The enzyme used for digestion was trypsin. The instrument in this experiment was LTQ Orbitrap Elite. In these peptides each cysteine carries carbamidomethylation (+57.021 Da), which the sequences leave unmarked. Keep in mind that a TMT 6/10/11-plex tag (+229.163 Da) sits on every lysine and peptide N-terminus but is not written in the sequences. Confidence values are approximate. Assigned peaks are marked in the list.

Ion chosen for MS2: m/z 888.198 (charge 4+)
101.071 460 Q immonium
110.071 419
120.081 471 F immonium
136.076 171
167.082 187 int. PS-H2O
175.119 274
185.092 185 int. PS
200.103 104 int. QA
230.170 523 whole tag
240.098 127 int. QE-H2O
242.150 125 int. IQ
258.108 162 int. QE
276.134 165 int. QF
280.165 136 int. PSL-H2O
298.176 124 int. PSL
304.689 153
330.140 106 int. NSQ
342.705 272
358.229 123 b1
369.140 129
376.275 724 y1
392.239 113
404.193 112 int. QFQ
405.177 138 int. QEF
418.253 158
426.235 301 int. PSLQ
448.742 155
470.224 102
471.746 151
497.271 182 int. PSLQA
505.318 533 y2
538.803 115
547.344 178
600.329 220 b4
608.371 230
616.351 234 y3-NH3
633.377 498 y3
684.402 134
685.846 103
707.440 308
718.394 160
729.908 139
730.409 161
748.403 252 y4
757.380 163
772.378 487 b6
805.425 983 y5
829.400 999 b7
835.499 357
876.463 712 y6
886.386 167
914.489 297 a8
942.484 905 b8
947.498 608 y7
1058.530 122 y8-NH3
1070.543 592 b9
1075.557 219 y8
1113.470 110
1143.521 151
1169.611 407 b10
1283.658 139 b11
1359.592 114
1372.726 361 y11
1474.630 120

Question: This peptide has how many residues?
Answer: Number of residues: 29.

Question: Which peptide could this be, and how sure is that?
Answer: QGGQGDGIQVNSQFQQEFPSLQAAGDQEK
Probability correct: 99%

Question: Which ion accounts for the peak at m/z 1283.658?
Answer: For m/z 1283.658, the assignment is b11: the first 11 residues (QGGQGDGIQVN), charge 1+.

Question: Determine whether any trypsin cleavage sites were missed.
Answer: It has none.

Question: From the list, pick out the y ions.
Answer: y1, y2, y3, y4, y5, y6, y7, y8 and y11.